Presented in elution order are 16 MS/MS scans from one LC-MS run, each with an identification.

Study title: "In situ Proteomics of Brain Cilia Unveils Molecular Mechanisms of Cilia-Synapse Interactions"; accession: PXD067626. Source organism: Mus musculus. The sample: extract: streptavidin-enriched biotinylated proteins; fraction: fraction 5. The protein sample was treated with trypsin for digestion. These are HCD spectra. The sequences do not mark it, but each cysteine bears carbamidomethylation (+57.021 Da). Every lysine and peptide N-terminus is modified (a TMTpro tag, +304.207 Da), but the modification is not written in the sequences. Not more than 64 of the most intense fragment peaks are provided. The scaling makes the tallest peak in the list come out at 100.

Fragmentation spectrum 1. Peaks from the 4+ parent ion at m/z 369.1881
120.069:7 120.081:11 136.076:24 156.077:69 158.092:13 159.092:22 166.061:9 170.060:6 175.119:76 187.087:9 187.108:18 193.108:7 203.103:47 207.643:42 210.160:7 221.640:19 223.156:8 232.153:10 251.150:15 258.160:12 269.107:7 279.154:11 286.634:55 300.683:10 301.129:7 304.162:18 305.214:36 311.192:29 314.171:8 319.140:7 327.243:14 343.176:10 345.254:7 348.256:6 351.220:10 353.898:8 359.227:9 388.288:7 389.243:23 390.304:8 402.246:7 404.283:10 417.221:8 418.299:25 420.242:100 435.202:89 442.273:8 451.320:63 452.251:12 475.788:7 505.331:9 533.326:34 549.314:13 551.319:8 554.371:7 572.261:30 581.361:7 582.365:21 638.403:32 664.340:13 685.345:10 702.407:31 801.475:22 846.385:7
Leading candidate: WHYEHQNR (confidence 90%)
Formula: C60[13C]7H93N19[15N]2O17; Matched intensity: 14%; Backbone bonds with an ion: 3 of 7; Protein match: Neurobeachin (Nbea, Q9EPN1)
Identified fragments: 175.119 -> y1+ | 417.221 -> y3+ | 846.385 -> y6+ | 158.092 -> y1-NH3+ | 136.076 -> imm(Y) | 159.092 -> imm(W) | 305.214 -> tag ion

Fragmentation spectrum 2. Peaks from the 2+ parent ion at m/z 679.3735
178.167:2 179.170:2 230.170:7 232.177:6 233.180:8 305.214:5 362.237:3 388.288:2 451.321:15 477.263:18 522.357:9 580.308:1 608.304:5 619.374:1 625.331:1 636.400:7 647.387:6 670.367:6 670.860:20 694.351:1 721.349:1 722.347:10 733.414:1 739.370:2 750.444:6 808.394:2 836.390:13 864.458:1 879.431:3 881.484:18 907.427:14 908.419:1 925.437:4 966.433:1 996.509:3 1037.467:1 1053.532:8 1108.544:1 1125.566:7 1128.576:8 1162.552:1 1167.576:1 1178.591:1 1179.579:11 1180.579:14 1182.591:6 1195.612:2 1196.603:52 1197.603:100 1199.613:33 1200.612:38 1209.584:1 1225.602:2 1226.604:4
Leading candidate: GDMNNAK (confidence 99%)
Formula: C44[13C]14H98N12[15N]4O18S; Matched intensity: 33%; Backbone bonds with an ion: 6 of 6; Protein match: Cleavage stimulation factor subunit 3 (Cstf3, Q99LI7)
Identified fragments: 451.321 -> y1+ | 522.357 -> y2+ | 636.400 -> y3+ | 750.444 -> y4+ | 881.484 -> y5+ | 996.509 -> y6+ | 362.237 -> b1+ | 477.263 -> b2+ | 608.304 -> b3+ | 722.347 -> b4+ | 836.390 -> b5+ | 907.427 -> b6+ | 619.374 -> y3-NH3+ | 733.414 -> y4-NH3+ | 864.458 -> y5-NH3+ | 580.308 -> a3+ | 694.351 -> a4+ | 808.394 -> a5+ | 879.431 -> a6+ | 670.367 -> precursor-H2O++ | 670.860 -> precursor-NH3++ | 305.214 -> tag ion

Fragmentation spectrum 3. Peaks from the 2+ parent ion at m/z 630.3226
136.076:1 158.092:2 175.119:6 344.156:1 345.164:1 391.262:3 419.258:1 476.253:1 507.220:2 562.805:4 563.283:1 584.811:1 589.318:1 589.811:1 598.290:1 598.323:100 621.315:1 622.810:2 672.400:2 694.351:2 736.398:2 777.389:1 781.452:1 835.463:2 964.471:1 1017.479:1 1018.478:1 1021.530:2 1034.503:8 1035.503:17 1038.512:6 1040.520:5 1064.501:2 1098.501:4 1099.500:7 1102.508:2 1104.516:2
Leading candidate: NM(+15.99)GLYGER (confidence 90%)
Formula: C47[13C]7H87N13[15N]2O17S; Matched intensity: 64%; Backbone bonds with an ion: 4 of 7; Protein match: Aspartate aminotransferase, mitochondrial (Got2, P05202)
Identified fragments: 175.119 -> y1+ | 694.351 -> y6+ | 419.258 -> b1+ | 736.398 -> b4+ | 158.092 -> y1-NH3+ | 344.156 -> y3-NH3+ | 507.220 -> y4-NH3+ | 777.389 -> y7-CH4SO+ | 672.400 -> b4-CH4SO+ | 835.463 -> b5-CH4SO+ | 1021.530 -> b7-CH4SO+ | 391.262 -> a1+ | 598.323 -> precursor-CH4SO++ | 621.315 -> precursor-H2O++ | 136.076 -> imm(Y)

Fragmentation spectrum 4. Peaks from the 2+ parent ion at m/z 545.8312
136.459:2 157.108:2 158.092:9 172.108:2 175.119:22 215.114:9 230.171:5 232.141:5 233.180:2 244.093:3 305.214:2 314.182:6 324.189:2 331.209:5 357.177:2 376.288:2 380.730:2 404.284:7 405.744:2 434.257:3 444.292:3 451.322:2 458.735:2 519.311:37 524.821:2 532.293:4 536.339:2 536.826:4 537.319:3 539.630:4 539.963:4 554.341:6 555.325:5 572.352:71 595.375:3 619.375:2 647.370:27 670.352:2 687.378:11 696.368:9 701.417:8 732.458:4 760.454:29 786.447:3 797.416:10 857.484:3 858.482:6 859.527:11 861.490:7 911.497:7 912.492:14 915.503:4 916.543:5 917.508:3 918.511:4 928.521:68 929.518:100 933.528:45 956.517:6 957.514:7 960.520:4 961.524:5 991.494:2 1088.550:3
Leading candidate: VDQIVGR (confidence 99%)
Formula: C41[13C]7H84N12[15N]2O14; Matched intensity: 44%; Backbone bonds with an ion: 6 of 6
Identified fragments: 175.119 -> y1+ | 232.141 -> y2+ | 331.209 -> y3+ | 444.292 -> y4+ | 572.352 -> y5+ | 687.378 -> y6+ | 404.284 -> b1+ | 519.311 -> b2+ | 647.370 -> b3+ | 760.454 -> b4+ | 859.527 -> b5+ | 916.543 -> b6+ | 157.108 -> y1-H2O+ | 158.092 -> y1-NH3+ | 215.114 -> y2-NH3+ | 314.182 -> y3-NH3+ | 555.325 -> y5-NH3+ | 670.352 -> y6-NH3+ | 376.288 -> a1+ | 619.375 -> a3+ | 732.458 -> a4+ | 536.826 -> precursor-H2O++ | 537.319 -> precursor-NH3++ | 244.093 -> DQ internal | 357.177 -> DQI internal | 305.214 -> tag ion

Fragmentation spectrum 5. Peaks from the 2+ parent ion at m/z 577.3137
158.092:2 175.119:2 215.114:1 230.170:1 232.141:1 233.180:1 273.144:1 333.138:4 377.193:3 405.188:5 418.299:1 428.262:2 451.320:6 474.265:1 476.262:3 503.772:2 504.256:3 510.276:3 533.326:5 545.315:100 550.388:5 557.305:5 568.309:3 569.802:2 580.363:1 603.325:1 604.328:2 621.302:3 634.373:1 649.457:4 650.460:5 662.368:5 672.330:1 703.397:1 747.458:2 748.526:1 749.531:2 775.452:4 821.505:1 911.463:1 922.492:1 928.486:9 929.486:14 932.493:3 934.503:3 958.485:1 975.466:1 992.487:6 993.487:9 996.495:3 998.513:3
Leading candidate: LDELM(+15.99)GR (confidence 90%)
Formula: C42[13C]7H85N11[15N]2O16S; Matched intensity: 54%; Backbone bonds with an ion: 6 of 6
Identified fragments: 175.119 -> y1+ | 232.141 -> y2+ | 621.302 -> y5+ | 418.299 -> b1+ | 533.326 -> b2+ | 662.368 -> b3+ | 775.452 -> b4+ | 922.492 -> b5+ | 158.092 -> y1-NH3+ | 215.114 -> y2-NH3+ | 428.262 -> y4-CH4SO+ | 557.305 -> y5-CH4SO+ | 672.330 -> y6-CH4SO+ | 634.373 -> a3+ | 747.458 -> a4+ | 545.315 -> precursor-CH4SO++ | 568.309 -> precursor-H2O++

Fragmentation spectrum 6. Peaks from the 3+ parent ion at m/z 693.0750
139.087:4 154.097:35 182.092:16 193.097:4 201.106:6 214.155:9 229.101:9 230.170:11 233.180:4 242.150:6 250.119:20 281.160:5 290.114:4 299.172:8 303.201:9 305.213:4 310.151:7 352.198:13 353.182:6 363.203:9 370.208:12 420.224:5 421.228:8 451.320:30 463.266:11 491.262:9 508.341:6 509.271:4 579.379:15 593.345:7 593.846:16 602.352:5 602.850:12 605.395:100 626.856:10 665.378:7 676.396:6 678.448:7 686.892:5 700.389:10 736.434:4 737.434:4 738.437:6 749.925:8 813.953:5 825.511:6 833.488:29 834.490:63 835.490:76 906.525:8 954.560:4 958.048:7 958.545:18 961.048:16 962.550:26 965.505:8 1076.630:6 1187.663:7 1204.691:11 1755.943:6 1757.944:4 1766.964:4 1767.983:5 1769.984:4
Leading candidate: KEEQEFVQK (confidence 90%)
Formula: C75[13C]21H156N16[15N]6O27; Matched intensity: 12%; Backbone bonds with an ion: 5 of 8; Protein match: Isoform 2 of STE20-like serine/threonine-protein kinase (Slk, O54988-2)
Identified fragments: 451.320 -> y1+ | 579.379 -> y2+ | 678.448 -> y3+ | 825.511 -> y4+ | 954.560 -> y5+ | 626.856 -> b5++ | 700.389 -> b6++ | 749.925 -> b7++ | 813.953 -> b8++ | 305.213 -> tag ion

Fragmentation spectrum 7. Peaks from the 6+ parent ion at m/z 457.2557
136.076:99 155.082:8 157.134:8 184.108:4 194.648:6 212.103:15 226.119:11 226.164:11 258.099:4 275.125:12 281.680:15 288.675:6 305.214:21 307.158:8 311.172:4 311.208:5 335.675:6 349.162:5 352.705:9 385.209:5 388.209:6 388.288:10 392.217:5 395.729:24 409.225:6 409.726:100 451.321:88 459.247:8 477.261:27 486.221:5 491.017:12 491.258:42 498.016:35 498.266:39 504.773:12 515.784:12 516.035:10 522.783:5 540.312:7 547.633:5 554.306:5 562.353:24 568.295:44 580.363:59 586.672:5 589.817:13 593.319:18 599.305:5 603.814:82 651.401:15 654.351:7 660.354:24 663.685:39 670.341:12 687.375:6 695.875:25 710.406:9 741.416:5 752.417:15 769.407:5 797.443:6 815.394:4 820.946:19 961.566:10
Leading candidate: RDQNYPGAIAIHHPNVAEK (confidence 99%)
Formula: C109[13C]14H194N32[15N]4O34; Matched intensity: 74%; Backbone bonds with an ion: 15 of 18; Protein match: Protease 1 (P15636)
Identified fragments: 451.321 -> y1+ | 226.164 -> y1++ | 580.363 -> y2+ | 651.401 -> y3+ | 961.566 -> y6+ | 710.406 -> y10++ | 586.672 -> y14+++ | 288.675 -> b2++ | 352.705 -> b3++ | 409.726 -> b4++ | 491.258 -> b5++ | 568.295 -> b7++ | 603.814 -> b8++ | 660.354 -> b9++ | 695.875 -> b10++ | 752.417 -> b11++ | 820.946 -> b12++ | 547.633 -> b12+++ | 593.319 -> b13+++ | 663.685 -> b15+++ | 562.353 -> y2-H2O+ | 281.680 -> y2-H2O++ | 687.375 -> b3-NH3+ | 155.082 -> PG internal | 184.108 -> PN-CO internal | 212.103 -> PN internal | 226.119 -> PGA internal | 275.125 -> HH internal | 311.172 -> PNV internal | 349.162 -> HPN internal | 388.209 -> IHH internal | 459.247 -> AIHH internal | 486.221 -> HHPN internal | 136.076 -> imm(Y) | 305.214 -> tag ion

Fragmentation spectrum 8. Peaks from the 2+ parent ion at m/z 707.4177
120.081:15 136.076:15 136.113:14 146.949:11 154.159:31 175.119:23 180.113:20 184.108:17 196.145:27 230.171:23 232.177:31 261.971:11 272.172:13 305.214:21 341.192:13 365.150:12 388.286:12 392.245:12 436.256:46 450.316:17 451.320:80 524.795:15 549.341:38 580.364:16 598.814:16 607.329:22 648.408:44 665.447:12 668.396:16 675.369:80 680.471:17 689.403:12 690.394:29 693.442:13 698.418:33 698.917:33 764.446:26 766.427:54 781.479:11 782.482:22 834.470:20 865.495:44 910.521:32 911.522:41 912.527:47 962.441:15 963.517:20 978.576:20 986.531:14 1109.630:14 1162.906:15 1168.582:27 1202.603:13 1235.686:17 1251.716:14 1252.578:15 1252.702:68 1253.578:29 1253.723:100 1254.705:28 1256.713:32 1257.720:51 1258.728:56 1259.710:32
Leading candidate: MIVGEEK (confidence 90%)
Formula: C50[13C]14H110N10[15N]4O18S; Matched intensity: 27%; Backbone bonds with an ion: 5 of 6; Protein match: Metal transporter CNNM2 (Cnnm2, Q3TWN3)
Identified fragments: 451.320 -> y1+ | 580.364 -> y2+ | 766.427 -> y4+ | 865.495 -> y5+ | 978.576 -> y6+ | 436.256 -> b1+ | 549.341 -> b2+ | 648.408 -> b3+ | 834.470 -> b5+ | 963.517 -> b6+ | 698.418 -> precursor-H2O++ | 305.214 -> tag ion | 698.917 -> precursor-H2O++ isotope

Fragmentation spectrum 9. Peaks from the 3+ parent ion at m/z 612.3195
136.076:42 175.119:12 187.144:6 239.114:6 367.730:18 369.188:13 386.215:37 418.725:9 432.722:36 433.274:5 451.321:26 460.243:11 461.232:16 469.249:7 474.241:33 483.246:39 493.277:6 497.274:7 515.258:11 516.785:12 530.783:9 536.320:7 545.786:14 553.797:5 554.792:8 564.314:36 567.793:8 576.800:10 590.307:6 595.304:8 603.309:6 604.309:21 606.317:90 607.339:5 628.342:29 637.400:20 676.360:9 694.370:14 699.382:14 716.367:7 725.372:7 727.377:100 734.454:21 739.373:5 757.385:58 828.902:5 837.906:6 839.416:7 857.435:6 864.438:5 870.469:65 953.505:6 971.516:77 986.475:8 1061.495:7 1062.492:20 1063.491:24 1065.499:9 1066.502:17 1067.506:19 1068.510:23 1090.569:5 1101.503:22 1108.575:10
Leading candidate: MGAYHTIELEPNR (confidence 99%)
Formula: C74[13C]7H128N20[15N]2O24S; Matched intensity: 67%; Backbone bonds with an ion: 10 of 12; Protein match: Protein pelota homolog (Pelo, Q80X73)
Identified fragments: 175.119 -> y1+ | 386.215 -> y3+ | 515.258 -> y4+ | 628.342 -> y5+ | 757.385 -> y6+ | 870.469 -> y7+ | 971.516 -> y8+ | 1108.575 -> y9+ | 554.792 -> y9++ | 493.277 -> b2+ | 564.314 -> b3+ | 727.377 -> b4+ | 864.438 -> b5+ | 432.722 -> b5++ | 483.246 -> b6++ | 604.309 -> b8++ | 725.372 -> b10++ | 369.188 -> y3-NH3+ | 739.373 -> y6-H2O+ | 953.505 -> y8-H2O+ | 1090.569 -> y9-H2O+ | 545.786 -> y9-H2O++ | 474.241 -> b6-H2O++ | 530.783 -> b7-H2O++ | 595.304 -> b8-H2O++ | 716.367 -> b10-H2O++ | 536.320 -> a3+ | 699.382 -> a4+ | 606.317 -> precursor-H2O+++ | 239.114 -> HT internal | 136.076 -> imm(Y)

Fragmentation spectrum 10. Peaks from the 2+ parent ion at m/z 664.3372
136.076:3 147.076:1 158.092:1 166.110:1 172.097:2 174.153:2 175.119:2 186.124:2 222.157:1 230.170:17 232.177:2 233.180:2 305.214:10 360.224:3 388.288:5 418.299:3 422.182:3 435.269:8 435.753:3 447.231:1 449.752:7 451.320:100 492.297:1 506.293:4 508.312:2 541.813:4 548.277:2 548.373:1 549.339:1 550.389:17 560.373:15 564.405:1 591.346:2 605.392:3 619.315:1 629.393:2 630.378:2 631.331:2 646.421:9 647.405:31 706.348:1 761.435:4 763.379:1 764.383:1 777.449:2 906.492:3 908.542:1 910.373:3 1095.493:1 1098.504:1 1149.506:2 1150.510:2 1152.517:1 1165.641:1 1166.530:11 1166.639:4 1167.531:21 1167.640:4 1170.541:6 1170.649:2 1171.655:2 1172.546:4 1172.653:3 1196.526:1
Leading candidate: LMDLECSR (confidence 90%)
Formula: C48[13C]7H95N13[15N]2O18S2; Matched intensity: 8%; Backbone bonds with an ion: 5 of 7; Protein match: Exocyst complex component 3 (Exoc3, Q6KAR6)
Identified fragments: 175.119 -> y1+ | 422.182 -> y3+ | 910.373 -> y7+ | 418.299 -> b1+ | 549.339 -> b2+ | 777.449 -> b4+ | 906.492 -> b5+ | 158.092 -> y1-NH3+ | 305.214 -> tag ion

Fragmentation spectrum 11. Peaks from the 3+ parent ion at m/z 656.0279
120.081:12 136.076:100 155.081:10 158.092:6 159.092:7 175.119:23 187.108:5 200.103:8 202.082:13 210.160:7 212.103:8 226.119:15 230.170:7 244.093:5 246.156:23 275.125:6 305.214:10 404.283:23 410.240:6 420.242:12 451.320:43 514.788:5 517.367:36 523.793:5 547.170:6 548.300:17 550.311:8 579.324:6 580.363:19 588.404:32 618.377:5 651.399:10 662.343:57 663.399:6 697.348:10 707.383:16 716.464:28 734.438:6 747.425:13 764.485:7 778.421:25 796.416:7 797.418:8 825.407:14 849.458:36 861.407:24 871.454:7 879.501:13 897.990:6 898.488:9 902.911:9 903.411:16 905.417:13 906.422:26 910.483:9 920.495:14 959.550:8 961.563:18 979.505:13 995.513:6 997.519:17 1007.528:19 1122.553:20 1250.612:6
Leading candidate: VLAQQDSAAAQQYIR (confidence 99%)
Formula: C79[13C]7H141N23[15N]2O27; Matched intensity: 43%; Backbone bonds with an ion: 12 of 14; Protein match: TBC1 domain family, member 19 (Tbc1d19, Q8VDV7)
Identified fragments: 175.119 -> y1+ | 579.324 -> y4+ | 707.383 -> y5+ | 778.421 -> y6+ | 849.458 -> y7+ | 920.495 -> y8+ | 1007.528 -> y9+ | 1122.553 -> y10+ | 1250.612 -> y11+ | 404.283 -> b1+ | 517.367 -> b2+ | 588.404 -> b3+ | 716.464 -> b4+ | 959.550 -> b6+ | 158.092 -> y1-NH3+ | 200.103 -> AQ internal | 244.093 -> QD internal | 136.076 -> imm(Y) | 305.214 -> tag ion

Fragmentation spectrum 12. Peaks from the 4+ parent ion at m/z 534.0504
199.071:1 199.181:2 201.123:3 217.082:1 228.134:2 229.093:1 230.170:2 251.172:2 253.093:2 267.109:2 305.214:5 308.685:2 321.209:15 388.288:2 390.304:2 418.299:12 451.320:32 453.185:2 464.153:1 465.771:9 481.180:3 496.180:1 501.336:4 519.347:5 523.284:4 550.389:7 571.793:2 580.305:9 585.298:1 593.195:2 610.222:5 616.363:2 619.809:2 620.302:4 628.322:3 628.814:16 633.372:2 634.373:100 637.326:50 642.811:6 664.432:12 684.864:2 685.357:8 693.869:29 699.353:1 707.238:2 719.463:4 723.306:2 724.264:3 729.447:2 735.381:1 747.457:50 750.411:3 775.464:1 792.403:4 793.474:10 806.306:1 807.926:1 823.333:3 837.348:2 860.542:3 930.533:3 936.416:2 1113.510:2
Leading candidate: LTDIINNDHENVK (confidence 99%)
Formula: C80[13C]14H155N21[15N]4O30; Matched intensity: 85%; Backbone bonds with an ion: 12 of 12; Protein match: Glycerol-3-phosphate dehydrogenase 1-like protein (Gpd1l, Q3ULJ0)
Identified fragments: 451.320 -> y1+ | 550.389 -> y2+ | 664.432 -> y3+ | 793.474 -> y4+ | 930.533 -> y5+ | 465.771 -> y5++ | 523.284 -> y6++ | 580.305 -> y7++ | 637.326 -> y8++ | 693.869 -> y9++ | 750.411 -> y10++ | 807.926 -> y11++ | 418.299 -> b1+ | 519.347 -> b2+ | 634.373 -> b3+ | 747.457 -> b4+ | 860.542 -> b5+ | 735.381 -> b10++ | 792.403 -> b11++ | 775.464 -> y4-H2O+ | 571.793 -> y7-NH3++ | 628.322 -> y8-H2O++ | 628.814 -> y8-NH3++ | 684.864 -> y9-H2O++ | 685.357 -> y9-NH3++ | 501.336 -> b2-H2O+ | 616.363 -> b3-H2O+ | 729.447 -> b4-H2O+ | 390.304 -> a1+ | 719.463 -> a4+ | 199.071 -> TD-H2O internal | 217.082 -> TD internal | 228.134 -> IN internal | 229.093 -> NN internal | 253.093 -> DH internal | 267.109 -> HE internal | 481.180 -> NNDH internal | 496.180 -> NDHE internal | 305.214 -> tag ion

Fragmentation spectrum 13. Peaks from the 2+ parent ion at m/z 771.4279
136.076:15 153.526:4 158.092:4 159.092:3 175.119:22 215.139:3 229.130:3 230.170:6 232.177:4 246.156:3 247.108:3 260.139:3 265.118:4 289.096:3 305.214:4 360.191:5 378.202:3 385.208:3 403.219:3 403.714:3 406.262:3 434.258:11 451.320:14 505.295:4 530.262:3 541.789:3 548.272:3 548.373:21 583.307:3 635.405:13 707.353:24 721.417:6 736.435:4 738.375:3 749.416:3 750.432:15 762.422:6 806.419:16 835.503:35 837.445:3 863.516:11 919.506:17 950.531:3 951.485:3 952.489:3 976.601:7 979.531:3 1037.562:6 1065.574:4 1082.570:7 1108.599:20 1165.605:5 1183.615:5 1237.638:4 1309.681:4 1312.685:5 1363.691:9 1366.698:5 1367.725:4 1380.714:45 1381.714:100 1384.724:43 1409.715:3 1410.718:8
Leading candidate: EASDVLYTIAR (confidence 99%)
Formula: C62[13C]7H113N15[15N]2O22; Matched intensity: 37%; Backbone bonds with an ion: 10 of 10
Identified fragments: 175.119 -> y1+ | 246.156 -> y2+ | 736.435 -> y6+ | 835.503 -> y7+ | 950.531 -> y8+ | 1037.562 -> y9+ | 1108.599 -> y10+ | 434.258 -> b1+ | 505.295 -> b2+ | 707.353 -> b4+ | 806.419 -> b5+ | 919.506 -> b6+ | 1082.570 -> b7+ | 1183.615 -> b8+ | 1367.725 -> b10+ | 158.092 -> y1-NH3+ | 229.130 -> y2-NH3+ | 1165.605 -> b8-H2O+ | 406.262 -> a1+ | 762.422 -> precursor-H2O++ | 360.191 -> LYT-H2O internal | 378.202 -> LYT internal | 136.076 -> imm(Y) | 305.214 -> tag ion

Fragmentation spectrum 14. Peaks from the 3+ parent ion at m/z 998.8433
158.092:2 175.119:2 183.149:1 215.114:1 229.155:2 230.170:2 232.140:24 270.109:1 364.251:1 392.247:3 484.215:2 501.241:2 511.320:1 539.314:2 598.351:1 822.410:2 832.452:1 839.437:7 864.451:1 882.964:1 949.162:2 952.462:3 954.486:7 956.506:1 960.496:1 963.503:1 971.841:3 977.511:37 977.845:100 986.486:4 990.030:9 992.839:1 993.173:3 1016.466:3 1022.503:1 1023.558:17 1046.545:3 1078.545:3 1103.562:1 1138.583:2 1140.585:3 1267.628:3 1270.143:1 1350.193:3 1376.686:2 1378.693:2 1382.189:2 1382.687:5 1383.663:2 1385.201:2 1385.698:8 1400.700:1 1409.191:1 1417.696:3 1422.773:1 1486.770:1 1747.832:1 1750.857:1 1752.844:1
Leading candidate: SFSM(+15.99)QDLTLIRDEDALPLQGPDGR (confidence 90%)
Formula: C122[13C]7H209N33[15N]2O44S; Matched intensity: 79%; Backbone bonds with an ion: 11 of 23; Protein match: Receptor expression-enhancing protein 2 (Reep2, Q8VCD6)
Identified fragments: 175.119 -> y1+ | 232.140 -> y2+ | 501.241 -> y5+ | 839.437 -> y8+ | 1023.558 -> y10+ | 1138.583 -> y11+ | 1267.628 -> y12+ | 882.964 -> y16++ | 990.030 -> y18++ | 392.247 -> b1+ | 539.314 -> b2+ | 1016.466 -> b6+ | 864.451 -> b12++ | 986.486 -> b14++ | 1078.545 -> b16++ | 1382.189 -> b22++ | 158.092 -> y1-NH3+ | 215.114 -> y2-NH3+ | 484.215 -> y5-NH3+ | 822.410 -> y8-NH3+ | 364.251 -> a1+ | 511.320 -> a2+ | 598.351 -> a3+ | 977.511 -> precursor-CH4SO+++ | 992.839 -> precursor-H2O+++ | 993.173 -> precursor-NH3+++ | 270.109 -> GPD internal | 977.845 -> precursor-CH4SO+++ isotope | 1382.687 -> b22++ isotope

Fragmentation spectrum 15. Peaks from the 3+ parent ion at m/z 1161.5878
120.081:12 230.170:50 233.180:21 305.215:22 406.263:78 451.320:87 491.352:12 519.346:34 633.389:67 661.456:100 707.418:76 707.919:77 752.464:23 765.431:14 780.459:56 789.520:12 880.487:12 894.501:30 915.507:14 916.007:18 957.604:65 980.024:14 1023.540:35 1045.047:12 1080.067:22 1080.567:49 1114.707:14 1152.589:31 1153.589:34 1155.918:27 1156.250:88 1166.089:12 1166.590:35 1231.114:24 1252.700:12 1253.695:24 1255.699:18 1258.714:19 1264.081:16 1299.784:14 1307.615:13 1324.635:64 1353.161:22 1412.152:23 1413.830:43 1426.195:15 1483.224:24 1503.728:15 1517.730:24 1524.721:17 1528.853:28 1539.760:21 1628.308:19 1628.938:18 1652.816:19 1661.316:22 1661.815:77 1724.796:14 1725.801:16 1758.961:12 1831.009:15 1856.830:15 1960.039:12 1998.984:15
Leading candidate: TLNFNEEGDAEEAMVDNWRPAQPLK (confidence 99%)
Formula: C140[13C]14H238N36[15N]4O49S; Matched intensity: 68%; Backbone bonds with an ion: 18 of 24; Protein match: Carbonic anhydrase 2 (Ca2, P00920)
Identified fragments: 451.320 -> y1+ | 661.456 -> y3+ | 789.520 -> y4+ | 957.604 -> y6+ | 1299.784 -> y8+ | 1413.830 -> y9+ | 707.418 -> y9++ | 1528.853 -> y10+ | 1758.961 -> y12+ | 915.507 -> y13++ | 980.024 -> y14++ | 1080.067 -> y16++ | 1166.089 -> y18++ | 406.263 -> b1+ | 519.346 -> b2+ | 633.389 -> b3+ | 780.459 -> b4+ | 894.501 -> b5+ | 1023.540 -> b6+ | 1152.589 -> b7+ | 1324.635 -> b9+ | 1524.721 -> b11+ | 1724.796 -> b13+ | 1307.615 -> b9-NH3+ | 491.352 -> a2+ | 752.464 -> a4+ | 1155.918 -> precursor-NH3+++ | 120.081 -> imm(F) | 305.215 -> tag ion | 707.919 -> y9++ isotope | 916.007 -> y13++ isotope | 1080.567 -> y16++ isotope | 1153.589 -> b7+ isotope | 1156.250 -> precursor-NH3+++ isotope | 1725.801 -> b13+ isotope

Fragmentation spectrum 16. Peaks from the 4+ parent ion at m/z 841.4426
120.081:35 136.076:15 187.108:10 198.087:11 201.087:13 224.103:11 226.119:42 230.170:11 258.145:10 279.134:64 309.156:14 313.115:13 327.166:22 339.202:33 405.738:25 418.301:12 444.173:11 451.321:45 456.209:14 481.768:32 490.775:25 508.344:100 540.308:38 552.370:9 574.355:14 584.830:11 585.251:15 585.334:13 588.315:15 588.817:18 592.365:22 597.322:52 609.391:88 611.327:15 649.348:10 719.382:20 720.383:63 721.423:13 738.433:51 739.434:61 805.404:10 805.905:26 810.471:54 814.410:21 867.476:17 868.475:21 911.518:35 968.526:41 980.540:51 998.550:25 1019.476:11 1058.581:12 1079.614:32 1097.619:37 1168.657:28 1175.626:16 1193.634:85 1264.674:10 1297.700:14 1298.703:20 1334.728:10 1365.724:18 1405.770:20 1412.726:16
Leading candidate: LSSFATSVAEDQSVASLTAPQTEETGK (confidence 99%)
Formula: C132[13C]14H238N32[15N]4O53; Matched intensity: 69%; Backbone bonds with an ion: 20 of 26; Protein match: Microtubule-associated protein 1A (Map1a, Q9QYR6)
Identified fragments: 451.321 -> y1+ | 508.344 -> y2+ | 609.391 -> y3+ | 738.433 -> y4+ | 867.476 -> y5+ | 968.526 -> y6+ | 1193.634 -> y8+ | 597.322 -> y8++ | 1264.674 -> y9+ | 1365.724 -> y10+ | 868.475 -> y14++ | 418.301 -> b1+ | 592.365 -> b3+ | 739.434 -> b4+ | 810.471 -> b5+ | 911.518 -> b6+ | 998.550 -> b7+ | 1097.619 -> b8+ | 1168.657 -> b9+ | 1297.700 -> b10+ | 1412.726 -> b11+ | 1175.626 -> y8-H2O+ | 588.315 -> y8-H2O++ | 574.355 -> b3-H2O+ | 721.423 -> b4-H2O+ | 980.540 -> b7-H2O+ | 1079.614 -> b8-H2O+ | 187.108 -> SV internal | 201.087 -> AE internal | 226.119 -> PQ internal | 258.145 -> SVA internal | 309.156 -> PQT-H2O internal | 327.166 -> PQT internal | 444.173 -> AEDQ internal | 456.209 -> PQTE internal | 585.251 -> PQTEE internal | 120.081 -> imm(F) | 588.817 -> y8-H2O++ isotope | 1298.703 -> b10+ isotope